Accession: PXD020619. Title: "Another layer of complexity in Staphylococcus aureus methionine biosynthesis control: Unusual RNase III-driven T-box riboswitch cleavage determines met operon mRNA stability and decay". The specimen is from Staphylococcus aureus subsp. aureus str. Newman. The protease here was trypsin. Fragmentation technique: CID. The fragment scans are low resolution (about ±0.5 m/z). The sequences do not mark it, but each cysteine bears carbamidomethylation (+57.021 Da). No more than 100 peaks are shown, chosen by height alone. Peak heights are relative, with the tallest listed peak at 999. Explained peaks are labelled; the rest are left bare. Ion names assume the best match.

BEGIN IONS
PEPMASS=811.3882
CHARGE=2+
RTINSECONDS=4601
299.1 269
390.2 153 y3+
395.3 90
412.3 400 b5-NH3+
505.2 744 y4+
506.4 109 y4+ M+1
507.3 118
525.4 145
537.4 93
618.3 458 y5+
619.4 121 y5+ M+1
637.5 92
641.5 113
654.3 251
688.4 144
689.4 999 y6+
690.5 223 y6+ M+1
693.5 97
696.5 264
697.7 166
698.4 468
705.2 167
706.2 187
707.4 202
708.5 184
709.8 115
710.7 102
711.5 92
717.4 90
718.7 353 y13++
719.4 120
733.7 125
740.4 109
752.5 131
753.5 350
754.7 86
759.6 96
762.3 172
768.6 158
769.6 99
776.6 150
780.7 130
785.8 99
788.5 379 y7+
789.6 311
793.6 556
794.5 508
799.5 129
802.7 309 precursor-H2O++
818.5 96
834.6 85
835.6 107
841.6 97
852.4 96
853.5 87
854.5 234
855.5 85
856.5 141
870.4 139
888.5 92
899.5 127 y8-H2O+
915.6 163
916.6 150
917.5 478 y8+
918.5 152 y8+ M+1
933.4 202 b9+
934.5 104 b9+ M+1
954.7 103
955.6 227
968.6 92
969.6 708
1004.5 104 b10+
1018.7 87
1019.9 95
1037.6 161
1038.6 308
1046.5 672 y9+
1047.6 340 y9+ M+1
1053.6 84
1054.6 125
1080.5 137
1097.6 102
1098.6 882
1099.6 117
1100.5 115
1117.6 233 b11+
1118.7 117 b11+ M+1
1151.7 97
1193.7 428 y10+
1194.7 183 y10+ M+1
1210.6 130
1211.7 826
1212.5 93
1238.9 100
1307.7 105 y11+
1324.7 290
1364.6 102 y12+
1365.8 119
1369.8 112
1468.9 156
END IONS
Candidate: VSAGNFEEVAIDNEK, very strong, 99%
Formula: C69H108N18O27; Monoisotopic mass: 1620.7631 Da; Mass error: -0.8 ppm; Intensity explained: 36%; Bonds covered: 11 of 14; Observed mass: 1620.762 Da; Order not fixed by the main ion series: V1-S2, N13-K15